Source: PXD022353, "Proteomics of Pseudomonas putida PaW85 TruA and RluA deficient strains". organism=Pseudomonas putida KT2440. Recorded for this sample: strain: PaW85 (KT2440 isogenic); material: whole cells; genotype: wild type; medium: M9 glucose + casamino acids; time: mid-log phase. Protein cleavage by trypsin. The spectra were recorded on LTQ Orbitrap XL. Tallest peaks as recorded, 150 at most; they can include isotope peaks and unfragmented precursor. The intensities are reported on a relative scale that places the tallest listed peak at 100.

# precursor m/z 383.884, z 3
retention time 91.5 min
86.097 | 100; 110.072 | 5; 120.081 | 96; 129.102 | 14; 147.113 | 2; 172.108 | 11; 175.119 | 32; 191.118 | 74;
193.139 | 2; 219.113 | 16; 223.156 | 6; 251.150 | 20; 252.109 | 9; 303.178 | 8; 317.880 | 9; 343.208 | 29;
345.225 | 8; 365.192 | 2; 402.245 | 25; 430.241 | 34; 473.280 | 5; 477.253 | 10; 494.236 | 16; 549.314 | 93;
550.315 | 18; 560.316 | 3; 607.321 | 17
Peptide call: NHLELLSPAR
ID confidence: 99%
Calculated monoisotopic mass: 1148.6302 Da | Intensity explained: 38% | Cleavages seen: 7 of 9 | Protein match: Peptidase (ydcP, Q88H64) | Location: 6-15 | Observed mass: 1148.630 Da
Marked peaks: y1 (175.12), y3 (343.21), y3²⁺ (172.11), y4 (430.24), b2 (252.11), b3 (365.19), b4 (494.24), b5 (607.32), immonium L/I (86.10), immonium H (110.07)